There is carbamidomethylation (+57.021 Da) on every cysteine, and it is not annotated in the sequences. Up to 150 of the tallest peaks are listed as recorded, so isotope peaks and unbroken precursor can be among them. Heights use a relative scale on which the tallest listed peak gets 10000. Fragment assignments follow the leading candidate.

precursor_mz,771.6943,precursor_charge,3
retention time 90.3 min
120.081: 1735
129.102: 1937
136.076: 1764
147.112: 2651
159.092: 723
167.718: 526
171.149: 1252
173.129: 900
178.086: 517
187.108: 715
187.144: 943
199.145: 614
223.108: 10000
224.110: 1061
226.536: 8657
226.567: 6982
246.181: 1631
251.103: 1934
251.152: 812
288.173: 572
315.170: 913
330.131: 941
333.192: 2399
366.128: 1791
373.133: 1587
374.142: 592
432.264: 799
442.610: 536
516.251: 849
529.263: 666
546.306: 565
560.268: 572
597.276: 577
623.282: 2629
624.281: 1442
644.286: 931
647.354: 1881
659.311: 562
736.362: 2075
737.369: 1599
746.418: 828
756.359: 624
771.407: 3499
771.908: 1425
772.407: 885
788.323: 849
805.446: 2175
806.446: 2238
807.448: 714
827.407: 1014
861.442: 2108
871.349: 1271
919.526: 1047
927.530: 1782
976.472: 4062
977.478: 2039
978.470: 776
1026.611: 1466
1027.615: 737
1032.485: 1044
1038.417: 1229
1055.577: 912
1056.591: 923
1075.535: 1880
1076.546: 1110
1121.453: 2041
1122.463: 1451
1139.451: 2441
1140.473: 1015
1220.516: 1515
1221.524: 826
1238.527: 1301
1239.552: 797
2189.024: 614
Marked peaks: 147.112 (y1 +K), 333.192 (y2 +W), 432.264 (y3 +V), 546.306 (y4 +N), 647.354 (y5 +T), 746.418 (y6 +V), 861.442 (y7 +D), 976.472 (y8 +D), 1075.535 (y9 +V), 251.103 (b2 +SY), 366.128 (b3 +D), 1038.417 (b9), 1139.451 (b10 +T), 1238.527 (b11 +V), 129.102 (y1-H2O), 315.170 (y5-H2O²⁺), 529.263 (y9-H2O²⁺), 1121.453 (b10-H2O), 1220.516 (b11-H2O), 223.108 (a2), 171.149 (int. VV-CO), 199.145 (int. VV), 330.131 (int. VDD), 120.081 (immonium F), 136.076 (immonium Y), 159.092 (immonium W), 224.110 (a2 iso1), 977.478 (y8 iso1), 1076.546 (y9 iso1), 1122.463 (b10-H2O iso1), 1221.524 (b11-H2O iso1)
First choice: SYDATSHFETVVDDVTNVWK
Match probability: 99%
Mods: none
Theoretical neutral mass: 2312.0597 Da
Explained intensity: 48%
Bond coverage: 13 of 19
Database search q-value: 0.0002
From protein: Rab GDP dissociation inhibitor (FOMPIDRAFT_1022074, S8G0J5)
Residues: 412-431

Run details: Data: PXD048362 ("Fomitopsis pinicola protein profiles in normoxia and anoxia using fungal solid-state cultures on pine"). Species of origin: Fomitopsis pinicola. Digest: trypsin. Instrument of acquisition: Orbitrap Exploris 480.